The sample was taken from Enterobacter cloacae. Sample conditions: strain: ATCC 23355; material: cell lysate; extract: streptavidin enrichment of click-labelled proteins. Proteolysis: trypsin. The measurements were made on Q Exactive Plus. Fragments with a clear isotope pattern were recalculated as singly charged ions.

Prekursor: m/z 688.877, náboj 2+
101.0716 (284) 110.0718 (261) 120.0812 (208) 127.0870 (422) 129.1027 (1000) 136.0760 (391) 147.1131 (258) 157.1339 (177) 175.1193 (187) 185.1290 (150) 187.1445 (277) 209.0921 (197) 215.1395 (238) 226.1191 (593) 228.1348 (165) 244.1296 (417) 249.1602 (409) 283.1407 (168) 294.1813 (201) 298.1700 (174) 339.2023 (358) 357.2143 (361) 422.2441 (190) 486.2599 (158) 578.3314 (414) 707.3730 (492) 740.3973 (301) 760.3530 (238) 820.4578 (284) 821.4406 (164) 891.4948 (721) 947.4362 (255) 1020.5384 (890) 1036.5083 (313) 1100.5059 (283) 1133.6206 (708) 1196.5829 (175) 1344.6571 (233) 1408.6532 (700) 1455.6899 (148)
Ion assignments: 147.1131 = y1 +K; 294.1813 = y2 +F; 422.2441 = y3 +Q; 578.3314 = y5 +GV; 707.3730 = y6 +E; 820.4578 = y7 +I; 891.4948 = y8 +A; 1020.5384 = y9 +E; 1133.6206 = y10 +L; 244.1296 = b2 +DK; 357.2143 = b3 +L; 486.2599 = b4 +E; 129.1027 = y1-H2O; 226.1191 = b2-H2O; 339.2023 = b3-H2O; 157.1339 = int(AI-CO); 185.1290 = int(AI); 228.1348 = int(VQ); 101.0716 = immonium Q; 120.0812 = immonium F
Ranked matches:
#1 DKLEAIEGVQFK (prob. 99%)
Modifications: none; Formula: C62H101N15O20; Share of listed intensity explained: 59%; Cleavages seen: 9 of 11; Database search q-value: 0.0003; Precursor neutral mass: 1375.739 Da; Order taken from the database: D1-K2, G8-V9